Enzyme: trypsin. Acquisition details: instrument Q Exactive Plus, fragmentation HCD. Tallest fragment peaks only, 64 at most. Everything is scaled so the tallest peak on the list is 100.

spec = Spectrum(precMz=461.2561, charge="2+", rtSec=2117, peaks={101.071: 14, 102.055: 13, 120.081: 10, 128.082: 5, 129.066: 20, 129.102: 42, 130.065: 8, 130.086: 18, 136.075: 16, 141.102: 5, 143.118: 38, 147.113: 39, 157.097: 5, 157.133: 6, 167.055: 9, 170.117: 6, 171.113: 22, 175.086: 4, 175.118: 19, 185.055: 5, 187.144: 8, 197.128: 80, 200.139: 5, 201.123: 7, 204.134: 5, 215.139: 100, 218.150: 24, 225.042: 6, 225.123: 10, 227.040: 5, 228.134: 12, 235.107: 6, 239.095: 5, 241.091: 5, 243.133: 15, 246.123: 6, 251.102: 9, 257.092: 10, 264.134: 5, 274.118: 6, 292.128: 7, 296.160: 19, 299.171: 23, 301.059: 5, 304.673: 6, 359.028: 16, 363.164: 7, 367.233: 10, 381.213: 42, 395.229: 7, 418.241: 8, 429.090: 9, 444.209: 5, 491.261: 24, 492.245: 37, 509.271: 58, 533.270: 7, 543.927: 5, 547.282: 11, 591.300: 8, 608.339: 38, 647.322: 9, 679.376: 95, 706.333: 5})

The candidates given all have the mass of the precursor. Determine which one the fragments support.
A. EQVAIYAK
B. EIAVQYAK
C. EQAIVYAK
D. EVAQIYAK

EIAVQYAK, option B.

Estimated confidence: 0.99
Assignments:
mz,ion
215.139,a2
679.376,y6
509.271,y4
381.213,y3
129.102,y1-H2O
147.113,y1
608.339,y5
143.118,internal-AV-CO
492.245,y4-NH3
491.261,y4-H2O
218.150,y2
299.171,internal-AVQ
171.113,internal-AV
296.160,b3-H2O
130.086,y1-NH3
136.075,Y immonium
243.133,b2
101.071,Q immonium
102.055,a1
228.134,internal-VQ
225.123,b2-H2O
201.123,y2-NH3
363.164,internal-QYA
292.128,internal-QY
395.229,b4-H2O
235.107,internal-YA
304.673,y5++
200.139,y2-H2O
264.134,internal-QY-CO